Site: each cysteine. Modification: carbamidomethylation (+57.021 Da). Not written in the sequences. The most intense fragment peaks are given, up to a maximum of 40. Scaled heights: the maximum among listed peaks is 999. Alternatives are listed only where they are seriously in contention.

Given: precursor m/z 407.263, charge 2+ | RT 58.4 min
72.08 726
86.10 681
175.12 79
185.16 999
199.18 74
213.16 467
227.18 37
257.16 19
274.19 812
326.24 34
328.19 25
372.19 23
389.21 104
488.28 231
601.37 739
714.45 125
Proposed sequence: VLLVDVR, confident
PTMs: none
Chemical formula: C37H68N10O10
Calculated mass: 812.5120 Da
Share of listed intensity explained: 100%
Backbone bonds with an ion: 6 of 6
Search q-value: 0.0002
Order not fixed by the main ion series: none
Peak annotations: 72.08: imm V, 86.10: imm L/I, 175.12: y1, 185.16: a2, 199.18: internal LL-CO, 213.16: b2, 227.18: internal LL, 257.16: y2-NH3, 274.19: y2, 326.24: b3, 328.19: internal LVD, 372.19: y3-NH3, 389.21: y3, 488.28: y4, 601.37: y5, 714.45: y6

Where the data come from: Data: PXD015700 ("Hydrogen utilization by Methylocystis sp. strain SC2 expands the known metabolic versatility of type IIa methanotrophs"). Organism(s): Methylocystis hydrogenophila. Experimental condition: strain: SC2; material: cells. Proteolysis was carried out with trypsin. MS instrument: Q Exactive.